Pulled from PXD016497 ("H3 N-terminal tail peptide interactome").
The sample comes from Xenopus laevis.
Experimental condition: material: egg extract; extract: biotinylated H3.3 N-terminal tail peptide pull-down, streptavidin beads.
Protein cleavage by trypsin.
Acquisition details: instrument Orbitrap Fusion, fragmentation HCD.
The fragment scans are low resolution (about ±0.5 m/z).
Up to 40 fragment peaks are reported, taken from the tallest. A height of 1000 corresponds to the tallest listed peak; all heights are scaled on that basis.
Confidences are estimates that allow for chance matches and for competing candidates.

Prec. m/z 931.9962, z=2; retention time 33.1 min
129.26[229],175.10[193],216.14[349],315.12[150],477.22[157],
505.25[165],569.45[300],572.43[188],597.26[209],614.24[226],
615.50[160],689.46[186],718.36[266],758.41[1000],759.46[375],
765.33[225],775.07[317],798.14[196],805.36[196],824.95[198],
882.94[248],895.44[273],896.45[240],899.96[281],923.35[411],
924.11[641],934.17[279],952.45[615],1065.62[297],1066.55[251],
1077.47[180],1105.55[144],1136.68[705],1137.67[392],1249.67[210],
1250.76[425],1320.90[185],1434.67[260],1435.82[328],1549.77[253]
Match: TNVNGGAIALGHPLAASGSR (prob. 0.99)
Molecular formula: C78H131N27O26
Calculated monoisotopic mass: 1861.9759 Da
Error: +1.1 ppm
Explained intensity: 62%
Bond coverage: 13 of 19
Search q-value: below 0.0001
Species: Xenopus laevis
Neutral mass: 1861.978 Da
Residues the ladder does not order: T1-N2, P13-A15, A16-S19
Interpreted peaks: 175.10 (y1), 477.22 (y5), 758.41 (y8), 895.44 (y9), 952.45 (y10), 1065.62 (y11), 1136.68 (y12), 1249.67 (y13), 1320.90 (y14), 689.46 (y15++), 1434.67 (y16), 718.36 (y16++), 775.07 (y17++), 824.95 (y18++), 216.14 (b2), 315.12 (b3), 614.24 (b7), 1105.55 (b12), 597.26 (b7-NH3), 923.35 (p-H2O++), 759.46 (y8 isotope), 1066.55 (y11 isotope), 1137.67 (y12 isotope)